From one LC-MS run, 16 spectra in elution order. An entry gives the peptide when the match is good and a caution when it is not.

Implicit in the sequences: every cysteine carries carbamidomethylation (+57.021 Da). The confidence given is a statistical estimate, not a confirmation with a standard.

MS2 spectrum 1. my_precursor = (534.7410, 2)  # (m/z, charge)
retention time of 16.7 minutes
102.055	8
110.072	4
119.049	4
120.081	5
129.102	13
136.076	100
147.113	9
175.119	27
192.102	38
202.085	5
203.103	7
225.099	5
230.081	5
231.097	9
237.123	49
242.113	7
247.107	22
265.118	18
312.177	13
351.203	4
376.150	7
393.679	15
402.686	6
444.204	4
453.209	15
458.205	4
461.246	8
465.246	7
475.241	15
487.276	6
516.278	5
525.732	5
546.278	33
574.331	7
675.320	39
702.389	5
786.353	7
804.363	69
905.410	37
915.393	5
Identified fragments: 175.119 = y1+ +R, 312.177 = y2+ +H, 475.241 = y3+ +Y, 546.278 = y4+ +A, 675.320 = y5+ +E, 804.363 = y6+ +E, 402.686 = y6++, 905.410 = y7+ +T, 453.209 = y7++, 265.118 = b2+ +YT, 786.353 = y6-H2O+, 393.679 = y6-H2O++, 444.204 = y7-H2O++, 247.107 = b2-H2O+, 376.150 = b3-H2O+, 237.123 = a2+, 525.732 = prec-H2O++, 203.103 = int. TE-CO, 231.097 = int. TE, 102.055 = immonium E, 110.072 = immonium H, 136.076 = immonium Y
Best match: YTEEAYHR (prob. 99%)
Theoretical neutral mass: 1067.4672 Da; Order taken from the database: none

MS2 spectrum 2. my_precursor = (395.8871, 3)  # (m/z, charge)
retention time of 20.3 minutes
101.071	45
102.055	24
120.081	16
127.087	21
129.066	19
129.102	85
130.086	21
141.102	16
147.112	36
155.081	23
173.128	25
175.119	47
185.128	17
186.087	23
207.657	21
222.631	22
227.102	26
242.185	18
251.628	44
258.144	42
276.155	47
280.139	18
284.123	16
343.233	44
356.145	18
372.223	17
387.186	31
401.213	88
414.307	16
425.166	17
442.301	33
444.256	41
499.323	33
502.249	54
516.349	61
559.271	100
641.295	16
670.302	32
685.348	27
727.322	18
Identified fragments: 147.112 = y1+ +K, 276.155 = y2+ +E, 502.249 = y4+ +PE, 251.628 = y4++, 559.271 = y5+ +G, 280.139 = y5++, 242.185 = b2+ +KI, 343.233 = b3+ +T, 442.301 = b4+ +V, 499.323 = b5+ +G, 129.102 = y1-H2O+, 130.086 = y1-NH3+, 258.144 = y2-H2O+, 387.186 = y3-H2O+, 670.302 = y6-NH3+, 727.322 = y7-NH3+, 414.307 = a4+, 127.087 = int. GP-CO, 155.081 = int. GP, 186.087 = int. GQ, 227.102 = int. PE, 284.123 = int. GPE, 356.145 = int. PEE, 101.071 = immonium Q, 102.055 = immonium E
Best match: KITVGQGPEEK (prob. 99%)
Theoretical neutral mass: 1184.6401 Da; Order taken from the database: K1-I2, P8-E9

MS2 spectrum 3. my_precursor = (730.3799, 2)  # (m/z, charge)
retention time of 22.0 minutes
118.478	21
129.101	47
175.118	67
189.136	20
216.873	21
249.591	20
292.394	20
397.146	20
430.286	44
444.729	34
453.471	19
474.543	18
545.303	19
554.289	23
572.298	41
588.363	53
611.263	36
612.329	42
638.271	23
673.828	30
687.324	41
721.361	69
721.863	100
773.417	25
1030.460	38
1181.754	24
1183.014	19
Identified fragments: 175.118 = y1+ +R, 430.286 = y3+ +VR, 545.303 = y4+ +D, 773.417 = y6+ +VE, 444.729 = y7++ +D, 673.828 = y11++, 572.298 = b5+, 687.324 = b6+ +D, 1030.460 = b9+ +VED, 554.289 = b5-H2O+, 721.361 = prec-H2O++, 721.863 = prec-NH3++
Best match: LTNKDDVEDVRR (prob. 90%)
Theoretical neutral mass: 1458.7427 Da; Order taken from the database: T2-D5, V7-E8, V10-R11

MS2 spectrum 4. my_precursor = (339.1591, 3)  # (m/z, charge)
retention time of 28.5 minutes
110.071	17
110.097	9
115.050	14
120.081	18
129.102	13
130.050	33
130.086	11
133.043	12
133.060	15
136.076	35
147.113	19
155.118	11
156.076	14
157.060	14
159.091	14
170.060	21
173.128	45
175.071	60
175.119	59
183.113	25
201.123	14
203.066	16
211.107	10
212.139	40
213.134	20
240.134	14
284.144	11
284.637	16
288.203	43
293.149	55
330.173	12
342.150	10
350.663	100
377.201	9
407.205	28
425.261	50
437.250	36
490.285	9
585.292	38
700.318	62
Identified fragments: 175.119 = y1+ +R, 288.203 = y2+ +L, 425.261 = y3+ +H, 213.134 = y3++, 585.292 = y4+ +C, 293.149 = y4++, 700.318 = y5+ +D, 350.663 = y5++, 407.205 = y6++ +L, 203.066 = b2+ +DS, 284.637 = y4-NH3++, 342.150 = y5-NH3++, 175.071 = a2+, 173.128 = int. SL-CO, 183.113 = int. SL-H2O, 201.123 = int. SL, 110.071 = immonium H, 133.043 = immonium C(cam)
Best match: DSLDCHLR (prob. 99%)
Theoretical neutral mass: 1014.4553 Da; Order taken from the database: D1-S2

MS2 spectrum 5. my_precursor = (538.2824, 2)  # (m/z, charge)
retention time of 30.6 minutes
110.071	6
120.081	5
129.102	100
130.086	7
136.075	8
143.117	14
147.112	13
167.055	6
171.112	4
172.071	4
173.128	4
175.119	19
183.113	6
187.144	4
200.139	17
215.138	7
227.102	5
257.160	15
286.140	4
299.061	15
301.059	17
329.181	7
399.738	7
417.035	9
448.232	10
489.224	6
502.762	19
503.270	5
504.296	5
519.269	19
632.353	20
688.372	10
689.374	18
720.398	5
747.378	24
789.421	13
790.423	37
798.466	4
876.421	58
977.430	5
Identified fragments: 175.119 = y1+ +R, 448.232 = y4+ +AAM, 519.269 = y5+ +A, 632.353 = y6+ +L, 747.378 = y7+ +D, 876.421 = y8+ +E, 502.762 = y9++ +K, 200.139 = b2+ +AK, 329.181 = b3+ +E, 183.113 = b2-NH3+
Best match: AKEDLAAAMR (prob. 99%)
Theoretical neutral mass: 1074.5492 Da; Order taken from the database: A7-M9

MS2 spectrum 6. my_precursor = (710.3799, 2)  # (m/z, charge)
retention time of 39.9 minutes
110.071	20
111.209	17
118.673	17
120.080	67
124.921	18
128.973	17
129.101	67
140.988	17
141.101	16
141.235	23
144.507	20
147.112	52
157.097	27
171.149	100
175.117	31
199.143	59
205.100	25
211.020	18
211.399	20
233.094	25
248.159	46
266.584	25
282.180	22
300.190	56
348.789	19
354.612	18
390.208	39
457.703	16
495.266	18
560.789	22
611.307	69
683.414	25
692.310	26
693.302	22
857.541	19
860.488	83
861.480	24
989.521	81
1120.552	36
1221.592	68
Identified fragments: 147.112 = y1+ +K, 860.488 = y9+, 989.521 = y10+ +E, 495.266 = y10++, 1120.552 = y11+ +M, 560.789 = y11++, 1221.592 = y12+ +T, 611.307 = y12++, 199.143 = b2+ +VV, 300.190 = b3+ +T, 129.101 = y1-H2O+, 282.180 = b3-H2O+, 171.149 = a2+, 205.100 = int. TM-CO, 233.094 = int. TM
Best match: VVTMEGTAAGDKLK (prob. 90%)
Theoretical neutral mass: 1418.7439 Da; Order taken from the database: G6-L13

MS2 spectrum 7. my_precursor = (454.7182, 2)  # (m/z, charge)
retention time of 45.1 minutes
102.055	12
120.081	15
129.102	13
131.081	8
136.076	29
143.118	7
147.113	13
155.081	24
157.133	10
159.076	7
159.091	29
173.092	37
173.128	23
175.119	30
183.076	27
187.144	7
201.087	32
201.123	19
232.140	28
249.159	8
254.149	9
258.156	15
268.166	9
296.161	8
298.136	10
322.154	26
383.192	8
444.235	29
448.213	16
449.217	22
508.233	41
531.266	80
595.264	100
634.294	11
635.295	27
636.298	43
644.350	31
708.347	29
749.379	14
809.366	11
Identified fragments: 175.119 = y1+ +R, 322.154 = y2+ +M(ox), 508.233 = y3+ +W, 595.264 = y4+ +S, 298.136 = y4++, 708.347 = y5+ +L, 201.087 = b2+ +EA, 258.156 = y2-CH4SO+, 444.235 = y3-CH4SO+, 531.266 = y4-CH4SO+, 644.350 = y5-CH4SO+, 183.076 = b2-H2O+, 296.161 = b3-H2O+, 383.192 = b4-H2O+, 102.055 = a1+, 173.092 = a2+, 173.128 = int. LS-CO, 201.123 = int. LS, 159.091 = immonium W
Best match: EALSWM(ox)R (prob. 99%)
Theoretical neutral mass: 907.4222 Da; Order taken from the database: E1-A2

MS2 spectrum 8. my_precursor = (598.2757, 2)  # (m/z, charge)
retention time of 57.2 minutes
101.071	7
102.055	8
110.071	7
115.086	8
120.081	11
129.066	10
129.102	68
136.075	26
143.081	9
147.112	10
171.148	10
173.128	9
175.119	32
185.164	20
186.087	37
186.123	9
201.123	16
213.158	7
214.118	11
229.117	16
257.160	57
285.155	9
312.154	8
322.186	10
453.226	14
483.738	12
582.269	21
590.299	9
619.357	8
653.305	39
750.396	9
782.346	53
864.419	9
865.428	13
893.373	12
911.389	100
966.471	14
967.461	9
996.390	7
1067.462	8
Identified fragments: 175.119 = y1+ +R, 322.186 = y2+ +F, 453.226 = y3+ +M, 582.269 = y4+ +E, 653.305 = y5+ +A, 782.346 = y6+ +E, 911.389 = y7+ +E, 129.066 = b2+ +AG, 186.087 = b3+ +G, 285.155 = b4+ +V, 893.373 = y7-H2O+, 101.071 = a2+, 257.160 = a4+, 201.123 = int. VE-CO, 214.118 = int. GGV, 229.117 = int. VE, 102.055 = immonium E, 120.081 = immonium F
Best match: AGGVEEAEMFR (prob. 99%)
Theoretical neutral mass: 1194.5339 Da; Order taken from the database: A1-G2

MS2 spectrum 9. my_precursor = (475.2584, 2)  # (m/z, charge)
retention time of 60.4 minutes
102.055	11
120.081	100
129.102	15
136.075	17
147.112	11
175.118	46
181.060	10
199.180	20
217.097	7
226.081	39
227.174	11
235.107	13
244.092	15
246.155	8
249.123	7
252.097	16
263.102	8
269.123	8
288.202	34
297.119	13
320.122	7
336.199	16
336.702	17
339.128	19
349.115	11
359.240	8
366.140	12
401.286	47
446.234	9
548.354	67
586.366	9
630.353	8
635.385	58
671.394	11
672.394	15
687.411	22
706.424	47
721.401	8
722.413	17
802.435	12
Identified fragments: 175.118 = y1+ +R, 288.202 = y2+ +L, 401.286 = y3+ +L, 548.354 = y4+ +F, 635.385 = y5+ +S, 706.424 = y6+ +A, 244.092 = b2+ +EN, 226.081 = b2-H2O+, 297.119 = b3-H2O+, 102.055 = a1+, 199.180 = int. LL-CO, 217.097 = int. SF-H2O, 227.174 = int. LL, 235.107 = int. SF, 120.081 = immonium F
Best match: ENASFLLR (prob. 99%)
Theoretical neutral mass: 948.5029 Da; Order taken from the database: E1-N2

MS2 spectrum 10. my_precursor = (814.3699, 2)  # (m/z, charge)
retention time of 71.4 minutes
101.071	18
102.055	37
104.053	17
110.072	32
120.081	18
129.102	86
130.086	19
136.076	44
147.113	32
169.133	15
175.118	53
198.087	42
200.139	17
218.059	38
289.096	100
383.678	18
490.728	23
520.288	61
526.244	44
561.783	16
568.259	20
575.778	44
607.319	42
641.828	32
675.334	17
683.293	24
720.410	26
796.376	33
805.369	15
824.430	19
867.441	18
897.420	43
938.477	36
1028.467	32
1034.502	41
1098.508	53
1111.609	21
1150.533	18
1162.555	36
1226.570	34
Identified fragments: 175.118 = y1+ +R, 520.288 = y4+ +PTF, 607.319 = y5+ +S, 720.410 = y6+ +L, 867.441 = y7+ +M(ox), 938.477 = y8+ +A, 1098.508 = y9+ +C, 1226.570 = y10+ +Q, 218.059 = b2+ +GC, 289.096 = b3+ +A, 1034.502 = y9-CH4SO+, 805.369 = prec-H2O++, 101.071 = immonium Q, 104.053 = immonium M, 120.081 = immonium F
Best match: GCALQCAM(ox)LSPTFR (prob. 99%)
Theoretical neutral mass: 1626.7317 Da; Order taken from the database: G1-C2, P11-F13

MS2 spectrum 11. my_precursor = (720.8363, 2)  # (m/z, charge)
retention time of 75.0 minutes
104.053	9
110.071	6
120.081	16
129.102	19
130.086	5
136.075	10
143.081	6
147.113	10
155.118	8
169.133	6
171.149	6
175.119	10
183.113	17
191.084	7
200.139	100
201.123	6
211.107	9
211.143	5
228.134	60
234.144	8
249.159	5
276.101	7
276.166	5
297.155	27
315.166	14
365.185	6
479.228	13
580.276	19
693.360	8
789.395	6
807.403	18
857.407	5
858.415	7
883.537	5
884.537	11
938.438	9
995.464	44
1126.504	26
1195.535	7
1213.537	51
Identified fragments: 147.113 = y1+ +K, 234.144 = y2+ +S, 365.185 = y3+ +M, 479.228 = y4+ +N, 580.276 = y5+ +T, 693.360 = y6+ +L, 807.403 = y7+ +N, 938.438 = y8+ +M, 995.464 = y9+ +G, 1126.504 = y10+ +M, 1213.537 = y11+ +S, 228.134 = b2+ +NL, 315.166 = b3+ +S, 129.102 = y1-H2O+, 130.086 = y1-NH3+, 789.395 = y7-H2O+, 1195.535 = y11-H2O+, 211.107 = b2-NH3+, 297.155 = b3-H2O+, 200.139 = a2+, 183.113 = int. LS-H2O, 201.123 = int. LS, 276.101 = int. SMG, 104.053 = immonium M
Best match: NLSMGMNLTNMSK (prob. 99%)
Theoretical neutral mass: 1439.6571 Da; Order taken from the database: N1-L2

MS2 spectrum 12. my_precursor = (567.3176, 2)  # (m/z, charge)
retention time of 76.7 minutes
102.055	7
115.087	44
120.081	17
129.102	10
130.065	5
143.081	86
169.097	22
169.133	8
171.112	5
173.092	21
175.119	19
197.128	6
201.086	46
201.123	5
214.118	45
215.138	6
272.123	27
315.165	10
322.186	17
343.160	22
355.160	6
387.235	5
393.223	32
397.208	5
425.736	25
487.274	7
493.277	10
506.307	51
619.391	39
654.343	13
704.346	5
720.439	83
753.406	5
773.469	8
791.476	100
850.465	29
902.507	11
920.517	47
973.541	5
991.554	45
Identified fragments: 175.119 = y1+ +R, 322.186 = y2+ +F, 393.223 = y3+ +A, 506.307 = y4+ +L, 619.391 = y5+ +L, 720.439 = y6+ +T, 791.476 = y7+ +A, 920.517 = y8+ +E, 991.554 = y9+ +A, 143.081 = b2+ +AA, 214.118 = b3+ +A, 343.160 = b4+ +E, 773.469 = y7-H2O+, 387.235 = y7-H2O++, 902.507 = y8-H2O+, 973.541 = y9-H2O+, 487.274 = y9-H2O++, 115.087 = a2+, 315.165 = a4+, 173.092 = int. AT, 197.128 = int. TL-H2O, 201.086 = int. AE, 215.138 = int. TL, 272.123 = int. AAE, 102.055 = immonium E, 120.081 = immonium F
Best match: AAAEATLLAFR (prob. 99%)
Theoretical neutral mass: 1132.6241 Da; Order taken from the database: none

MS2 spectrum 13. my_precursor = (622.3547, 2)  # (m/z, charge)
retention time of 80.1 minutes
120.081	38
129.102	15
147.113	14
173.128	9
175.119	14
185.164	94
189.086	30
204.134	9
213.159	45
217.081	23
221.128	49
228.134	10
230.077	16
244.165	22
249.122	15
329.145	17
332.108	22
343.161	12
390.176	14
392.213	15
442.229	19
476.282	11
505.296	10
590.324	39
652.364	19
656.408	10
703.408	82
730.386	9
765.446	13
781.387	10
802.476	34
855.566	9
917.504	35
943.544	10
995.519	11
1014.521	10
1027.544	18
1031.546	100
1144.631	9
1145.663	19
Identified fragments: 175.119 = y1+ +R, 476.282 = y4+ +SLT, 590.324 = y5+ +N, 703.408 = y6+ +L, 802.476 = y7+ +V, 917.504 = y8+ +D, 1031.546 = y9+ +N, 1144.631 = y10+ +L, 213.159 = b2+ +VL, 442.229 = b4+ +ND, 1014.521 = y9-NH3+, 185.164 = a2+, 228.134 = int. LN, 230.077 = int. ND, 329.145 = int. NDV, 343.161 = int. LND
Best match: VLNDVLNSLTR (prob. 99%)
Theoretical neutral mass: 1242.6932 Da; Order taken from the database: S8-T10

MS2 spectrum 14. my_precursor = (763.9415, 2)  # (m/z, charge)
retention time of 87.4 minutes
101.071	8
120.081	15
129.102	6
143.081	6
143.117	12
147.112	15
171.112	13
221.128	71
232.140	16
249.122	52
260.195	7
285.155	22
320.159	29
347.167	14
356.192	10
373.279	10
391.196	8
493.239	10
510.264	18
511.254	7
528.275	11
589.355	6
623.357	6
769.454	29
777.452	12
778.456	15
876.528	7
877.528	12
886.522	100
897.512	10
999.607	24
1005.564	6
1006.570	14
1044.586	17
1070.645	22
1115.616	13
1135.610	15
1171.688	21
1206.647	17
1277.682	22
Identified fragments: 147.112 = y1+ +K, 589.355 = y5+, 886.522 = y8+ +PSL, 999.607 = y9+ +I, 1070.645 = y10+ +A, 1171.688 = y11+ +T, 171.112 = b2+ +GL, 285.155 = b3+ +N, 356.192 = b4+ +A, 528.275 = b6+ +TA, 129.102 = y1-H2O+, 510.264 = b6-H2O+, 511.254 = b6-NH3+, 143.117 = a2+
Best match: GLNATAIPSLSLLEK (prob. 98%)
Theoretical neutral mass: 1525.8716 Da; Order taken from the database: G1-L2, P8-L10, S11-E14
Probably mixed in: TFAAEEVSSMVLIK/2 at m/z 762.90, with 249.122 = b2+, 260.195 = y2+, 320.159 = b3+, 373.279 = y3+, 391.196 = b4+, 777.452 = y7+, 1005.564 = y9+

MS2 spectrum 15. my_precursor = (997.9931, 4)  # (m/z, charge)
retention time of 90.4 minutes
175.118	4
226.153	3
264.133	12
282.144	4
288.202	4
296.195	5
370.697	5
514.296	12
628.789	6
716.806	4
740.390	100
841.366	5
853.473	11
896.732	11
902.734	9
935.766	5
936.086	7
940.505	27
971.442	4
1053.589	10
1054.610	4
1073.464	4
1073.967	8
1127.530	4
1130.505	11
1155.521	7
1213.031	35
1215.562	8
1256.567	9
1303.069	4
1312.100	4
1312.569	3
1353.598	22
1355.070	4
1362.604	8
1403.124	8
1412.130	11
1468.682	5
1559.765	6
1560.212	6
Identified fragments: 175.118 = y1+ +R, 288.202 = y2+ +L, 514.296 = y4+ +PE, 740.390 = y6+ +PE, 370.697 = y6++, 853.473 = y7+ +L, 940.505 = y8+ +S, 1053.589 = y9+ +L, 971.442 = b9+, 1127.530 = b11+ +GV, 1256.567 = b12+ +E, 628.789 = b12++, 1155.521 = b22++, 1213.031 = b23++ +D, 841.366 = b24+++ +P, 1362.604 = b26++ +TT, 1412.130 = b27++ +V, 1468.682 = b28++ +L, 1303.069 = b25-H2O++, 1353.598 = b26-H2O++, 1403.124 = b27-H2O++, 1560.212 = b30-NH3++
Best match: VDTTRPDADGVEPSTSGLDHQMDPTTVLLSLPEPELR (prob. 90%)
Theoretical neutral mass: 3987.9372 Da; Order taken from the database: V1-D9, G10-V11, P13-M22, P32-E33, P34-E35

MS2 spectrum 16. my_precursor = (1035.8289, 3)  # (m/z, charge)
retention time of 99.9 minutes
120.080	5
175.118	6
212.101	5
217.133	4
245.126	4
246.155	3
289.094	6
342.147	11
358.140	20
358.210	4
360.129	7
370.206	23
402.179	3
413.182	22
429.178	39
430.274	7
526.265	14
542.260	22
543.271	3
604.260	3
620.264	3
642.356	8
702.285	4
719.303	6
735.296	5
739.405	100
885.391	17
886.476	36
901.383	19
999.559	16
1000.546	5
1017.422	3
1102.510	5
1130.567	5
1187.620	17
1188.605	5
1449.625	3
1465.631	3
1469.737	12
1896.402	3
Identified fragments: 175.118 = y1+ +R, 246.155 = y2+ +A, 430.274 = y4+ +AI, 642.356 = y6+ +PD, 739.405 = y7+ +P, 370.206 = y7++, 886.476 = y8+ +F, 999.559 = y9+ +L, 1187.620 = y11+ +GM, 1469.737 = y14+ +PNA, 1102.510 = y20++, 342.147 = b3-NH3+, 413.182 = b4-NH3+, 526.265 = b5-NH3+, 885.391 = b8-NH3+, 212.101 = int. PN, 217.133 = int. PF-CO, 245.126 = int. PF, 289.094 = int. CQ, 358.210 = int. PFL, 360.129 = int. CQA, 402.179 = int. LCQ, 735.296 = int. PFLM(ox)DD, 120.080 = immonium F
Best match: QVMALCQAPFLM(ox)DDPNAGMLFPPDAIAR (prob. 80%); QVM(ox)ALCQAPFLMDDPNAGMLFPPDAIAR (prob. 10%)
Localization is not certain.

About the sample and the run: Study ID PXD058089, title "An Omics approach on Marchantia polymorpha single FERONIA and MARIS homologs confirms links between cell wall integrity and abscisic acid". Source organism: Marchantia polymorpha. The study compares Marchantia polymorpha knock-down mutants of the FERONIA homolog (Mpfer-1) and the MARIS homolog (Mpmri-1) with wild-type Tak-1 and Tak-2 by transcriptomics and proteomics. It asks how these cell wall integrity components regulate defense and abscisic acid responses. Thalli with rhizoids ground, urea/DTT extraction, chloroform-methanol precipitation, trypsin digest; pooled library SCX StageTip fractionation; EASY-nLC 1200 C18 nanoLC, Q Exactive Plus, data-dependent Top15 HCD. Experimental condition: run type: fraction series; material: thallus with rhizoids; pooled conditions: Tak-1, Tak-2, Mpfer-1, Mpmri-1; extract: strong cation exchange fractionation; fraction: SCX fraction 7. Enzyme used for proteolysis: trypsin. Tandem mass spectra were obtained on Q Exactive Plus by means of HCD fragmentation.